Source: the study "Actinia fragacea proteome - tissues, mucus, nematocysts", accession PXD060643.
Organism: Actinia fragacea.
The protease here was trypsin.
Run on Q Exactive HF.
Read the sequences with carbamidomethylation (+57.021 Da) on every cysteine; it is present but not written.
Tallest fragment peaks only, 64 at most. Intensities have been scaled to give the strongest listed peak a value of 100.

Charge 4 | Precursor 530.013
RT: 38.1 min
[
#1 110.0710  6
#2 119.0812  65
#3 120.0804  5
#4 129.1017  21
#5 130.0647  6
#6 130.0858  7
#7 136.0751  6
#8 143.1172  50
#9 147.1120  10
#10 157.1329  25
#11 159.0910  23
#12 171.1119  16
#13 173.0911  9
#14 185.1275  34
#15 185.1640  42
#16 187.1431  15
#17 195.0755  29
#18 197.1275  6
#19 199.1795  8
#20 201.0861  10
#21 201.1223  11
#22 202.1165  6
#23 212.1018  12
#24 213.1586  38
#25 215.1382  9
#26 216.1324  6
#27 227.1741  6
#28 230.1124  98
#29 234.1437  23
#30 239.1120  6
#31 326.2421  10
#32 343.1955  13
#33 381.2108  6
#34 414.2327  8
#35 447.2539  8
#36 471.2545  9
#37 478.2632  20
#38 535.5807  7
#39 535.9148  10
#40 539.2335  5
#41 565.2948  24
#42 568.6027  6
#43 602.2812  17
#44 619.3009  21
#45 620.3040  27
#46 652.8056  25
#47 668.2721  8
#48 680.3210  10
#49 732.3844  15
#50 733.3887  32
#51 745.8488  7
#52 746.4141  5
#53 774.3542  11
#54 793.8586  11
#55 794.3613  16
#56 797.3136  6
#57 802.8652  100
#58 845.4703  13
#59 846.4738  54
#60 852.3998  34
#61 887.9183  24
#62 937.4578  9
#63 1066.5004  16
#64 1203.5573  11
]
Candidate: TQIAVGGWTHEEKDSPFSK
Estimated probability: 0.99
Formula: C94H141N25O31 | Share of listed intensity explained: 61% | Cleavages seen: 16 of 18 | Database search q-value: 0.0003 | Source protein: Acidic mammalian chitinase-like (LOC116305530, A0A6P8IZG9) | Location: 92-110 | Neutral mass: 2116.023 Da
Fragment assignments:
110.0710,immonium H
120.0804,immonium F
129.1017,y1-H2O
130.0858,y1-NH3
143.1172,AV-CO internal
147.1120,y1
157.1329,IA-CO internal
159.0910,immonium W
171.1119,AV internal
185.1275,IA internal
202.1165,a2
212.1018,b2-H2O
216.1324,y2-H2O
230.1124,b2
234.1437,y2
239.1120,TH internal
343.1955,b3
381.2108,y3
414.2327,b4
478.2632,y4
535.5807,y14+++
535.9148,y14+++ 13C
565.2948,y5
568.6027,y15+++
602.2812,y10++
652.8056,y11++
680.3210,y6
745.8488,y12++
774.3542,y13++
793.8586,y14-H2O++
794.3613,y14-H2O++ 13C
802.8652,y14++
852.3998,y15++
887.9183,y16++
937.4578,y8
1066.5004,y9
1203.5573,y10